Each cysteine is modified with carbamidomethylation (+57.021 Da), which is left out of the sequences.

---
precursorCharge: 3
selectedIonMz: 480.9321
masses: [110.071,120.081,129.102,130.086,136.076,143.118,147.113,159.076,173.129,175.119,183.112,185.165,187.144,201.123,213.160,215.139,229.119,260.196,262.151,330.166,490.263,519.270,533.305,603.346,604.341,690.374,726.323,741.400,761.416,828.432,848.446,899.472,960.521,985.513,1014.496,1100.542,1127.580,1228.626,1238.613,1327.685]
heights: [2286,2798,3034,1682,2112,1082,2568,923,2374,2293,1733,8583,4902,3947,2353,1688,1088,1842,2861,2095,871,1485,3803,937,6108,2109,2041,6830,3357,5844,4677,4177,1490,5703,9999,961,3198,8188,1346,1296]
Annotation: y1+ +R 175.12, y2+ +S 262.15, y5+ +SLA 533.31, y6+ +A 604.34, y7+ +H 741.40, y8+ +S 828.43, y9+ +A 899.47, y10+ +D 1014.50, y11+ +L 1127.58, y12+ +T 1228.63, y13+ +V 1327.69, b2+ +IV 213.16, a2+ 185.17, internal AS 159.08, internal VT-CO 173.13, internal VT-H2O 183.11, internal TL-CO 187.14, internal VT 201.12, internal TL 215.14, internal LD 229.12, internal TLD 330.17, imm. H 110.07
Candidate: IVTLDASHASLASR
Confidence in the match: 99%
Molecular formula: C61H105N19O21; Error: +0.9 ppm; Matched intensity: 68%; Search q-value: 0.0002

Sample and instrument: The proteins had been digested by trypsin. Processing: isotope clusters collapsed and converted to charge 1; other peaks left as measured.